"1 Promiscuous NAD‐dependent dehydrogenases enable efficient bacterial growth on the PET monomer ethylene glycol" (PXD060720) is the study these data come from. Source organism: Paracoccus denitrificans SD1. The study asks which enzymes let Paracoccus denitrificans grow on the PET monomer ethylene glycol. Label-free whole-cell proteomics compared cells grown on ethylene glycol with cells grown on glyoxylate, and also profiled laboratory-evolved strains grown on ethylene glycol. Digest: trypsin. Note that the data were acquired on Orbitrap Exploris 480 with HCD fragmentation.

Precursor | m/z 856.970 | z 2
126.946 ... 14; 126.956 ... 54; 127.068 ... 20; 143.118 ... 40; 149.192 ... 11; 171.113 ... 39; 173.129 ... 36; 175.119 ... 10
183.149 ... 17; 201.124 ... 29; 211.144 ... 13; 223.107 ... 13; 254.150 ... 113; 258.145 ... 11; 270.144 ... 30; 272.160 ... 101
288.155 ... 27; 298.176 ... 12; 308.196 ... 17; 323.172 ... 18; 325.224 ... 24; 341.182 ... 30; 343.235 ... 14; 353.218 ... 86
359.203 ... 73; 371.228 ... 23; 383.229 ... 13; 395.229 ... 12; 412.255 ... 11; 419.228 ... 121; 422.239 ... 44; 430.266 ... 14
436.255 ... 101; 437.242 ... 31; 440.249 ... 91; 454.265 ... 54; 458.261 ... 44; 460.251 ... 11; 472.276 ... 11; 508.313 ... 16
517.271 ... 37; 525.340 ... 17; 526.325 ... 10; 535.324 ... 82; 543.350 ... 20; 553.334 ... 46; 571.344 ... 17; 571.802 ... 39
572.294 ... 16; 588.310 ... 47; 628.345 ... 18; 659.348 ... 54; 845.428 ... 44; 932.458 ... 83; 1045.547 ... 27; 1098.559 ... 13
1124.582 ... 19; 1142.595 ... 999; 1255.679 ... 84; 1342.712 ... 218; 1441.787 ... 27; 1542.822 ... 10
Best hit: GITVSLPISWAAGTPSR
Assignment confidence: confident
Modified residues: none
Formula: C77H125N21O23
Theoretical neutral mass: 1711.9257 Da
Intensity explained: 77%
Bonds covered: 14 of 16
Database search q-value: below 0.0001
Protein match: YjbH domain-containing protein (Pden_4134, A1B9K4)
Protein positions: 670-686
Protein's organism: Paracoccus denitrificans
Measured neutral mass: 1711.925 Da
Order not fixed by the main ion series: G1-I2, P15-S16
Fragment ions: 1142.595 y11, 1342.712 y13, 254.150 b3-H2O, 272.160 b3, 440.249 b5-H2O, 353.218 b4-H2O, 1255.679 y12, 932.458 y9, 359.203 y3, 659.348 y7, 588.310 y6, 553.334 b6-H2O, 845.428 y8, 458.261 b5, 143.118 a2, 571.802 y11^2+, 171.113 b2, 517.271 y5, 173.129 int. TV-CO, 270.144 int. TVS-H2O, 201.124 int. TV, 1045.547 y10, 288.155 int. TVS, 1441.787 y14, 371.228 b4, 543.350 a6, 1124.582 y11-H2O, 628.345 y12^2+, 183.149 int. LP-CO, 571.344 b6, 343.235 a4, 430.266 a5, 211.144 int. LP, 298.176 int. SLP, 460.251 y4, 175.119 y1, 1542.822 y15